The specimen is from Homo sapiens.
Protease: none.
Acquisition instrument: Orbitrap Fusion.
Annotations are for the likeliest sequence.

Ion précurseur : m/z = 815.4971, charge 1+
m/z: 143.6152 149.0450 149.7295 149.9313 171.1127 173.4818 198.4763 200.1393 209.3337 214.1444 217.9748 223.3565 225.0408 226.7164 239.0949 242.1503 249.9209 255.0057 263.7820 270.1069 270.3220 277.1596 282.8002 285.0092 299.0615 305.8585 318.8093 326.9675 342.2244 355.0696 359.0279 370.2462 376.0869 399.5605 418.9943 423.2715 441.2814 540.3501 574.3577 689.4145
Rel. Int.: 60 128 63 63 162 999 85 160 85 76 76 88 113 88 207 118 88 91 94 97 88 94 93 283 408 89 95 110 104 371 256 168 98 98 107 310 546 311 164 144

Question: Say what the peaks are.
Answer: 574.3577: y6; 171.1127: b2; 242.1503: b3; 370.2462: b4; 441.2814: b5; 540.3501: b6; 423.2715: b5-H2O

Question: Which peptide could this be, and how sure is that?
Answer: GLAKAVASV (near certain, 98%)

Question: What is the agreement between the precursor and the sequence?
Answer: The computed m/z is 815.4985; the error is therefore -1.8 ppm.

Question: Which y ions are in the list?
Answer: y6.

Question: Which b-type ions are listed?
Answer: b2, b3, b4, b5 and b6.